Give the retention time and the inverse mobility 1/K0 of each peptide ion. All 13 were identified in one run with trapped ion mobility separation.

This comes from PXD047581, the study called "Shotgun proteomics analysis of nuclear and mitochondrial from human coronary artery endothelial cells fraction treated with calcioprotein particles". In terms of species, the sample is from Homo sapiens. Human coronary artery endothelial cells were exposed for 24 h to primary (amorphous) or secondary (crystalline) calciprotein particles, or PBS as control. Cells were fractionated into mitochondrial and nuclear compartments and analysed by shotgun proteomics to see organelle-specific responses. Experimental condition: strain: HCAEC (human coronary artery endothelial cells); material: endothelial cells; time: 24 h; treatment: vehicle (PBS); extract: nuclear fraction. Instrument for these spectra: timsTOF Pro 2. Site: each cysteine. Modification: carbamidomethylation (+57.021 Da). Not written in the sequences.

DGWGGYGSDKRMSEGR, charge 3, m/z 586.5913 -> 1/K0 0.859, RT 12.5 min
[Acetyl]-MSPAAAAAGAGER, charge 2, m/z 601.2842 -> 1/K0 0.969, RT 22.2 min
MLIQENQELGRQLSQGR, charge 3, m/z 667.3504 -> 1/K0 0.950, RT 25.4 min
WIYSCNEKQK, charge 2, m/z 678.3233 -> 1/K0 0.988, RT 11.1 min
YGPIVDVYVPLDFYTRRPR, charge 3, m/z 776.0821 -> 1/K0 0.927, RT 44.6 min
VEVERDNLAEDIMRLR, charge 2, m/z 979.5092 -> 1/K0 1.184, RT 35.2 min
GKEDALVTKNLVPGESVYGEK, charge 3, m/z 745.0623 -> 1/K0 0.914, RT 25.7 min
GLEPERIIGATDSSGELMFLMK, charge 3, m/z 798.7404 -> 1/K0 0.928, RT 47.6 min
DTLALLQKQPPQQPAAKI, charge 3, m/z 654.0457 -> 1/K0 0.868, RT 31.7 min
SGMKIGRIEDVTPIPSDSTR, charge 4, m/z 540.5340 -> 1/K0 0.832, RT 27.3 min
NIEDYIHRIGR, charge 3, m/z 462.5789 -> 1/K0 0.745, RT 25.5 min
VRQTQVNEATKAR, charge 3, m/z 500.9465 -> 1/K0 0.828, RT 7.6 min
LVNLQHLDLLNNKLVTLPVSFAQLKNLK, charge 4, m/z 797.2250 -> 1/K0 1.056, RT 50.3 min